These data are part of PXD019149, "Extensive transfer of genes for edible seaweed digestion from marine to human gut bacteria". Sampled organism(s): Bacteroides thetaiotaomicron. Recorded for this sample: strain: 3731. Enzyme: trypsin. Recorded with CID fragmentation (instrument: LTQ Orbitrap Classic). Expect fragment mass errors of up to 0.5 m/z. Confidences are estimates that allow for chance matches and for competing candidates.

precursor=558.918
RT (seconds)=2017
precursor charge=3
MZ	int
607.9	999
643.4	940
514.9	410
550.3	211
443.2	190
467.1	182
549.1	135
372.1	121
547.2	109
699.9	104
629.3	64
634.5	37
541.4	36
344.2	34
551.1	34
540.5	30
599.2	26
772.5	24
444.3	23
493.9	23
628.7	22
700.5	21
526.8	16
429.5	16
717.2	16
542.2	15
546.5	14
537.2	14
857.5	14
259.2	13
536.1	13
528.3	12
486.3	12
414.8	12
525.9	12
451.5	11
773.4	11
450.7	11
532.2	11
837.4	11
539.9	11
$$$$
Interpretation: EFIAN[Deamidated]AGNAEHM[Oxidation]PEK
Est. probability: 0.85
Other candidates: EFIANAGN[Deamidated]AEHM[Oxidation]PEK [0.10]
Chemical formula: C71H107N19O26S
Bonds covered: 5 of 14
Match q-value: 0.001
Precursor neutral mass: 1673.732 Da
Annotated peaks (top candidate):
| m/z | ion |
|---|---|
| 514.9 | y9 2+ |
| 550.3 | y10 2+ |
| 607.9 | y11 2+ |
| 643.4 | y12 2+ |
| 699.9 | y13 2+ |
| 467.1 | y13 3+ |
| 541.4 | y10-H2O 2+ |
| 372.1 | b3-H2O |
| 443.2 | b4-H2O |
| 629.3 | b6-H2O |
| 444.3 | b4-H2O iso1 |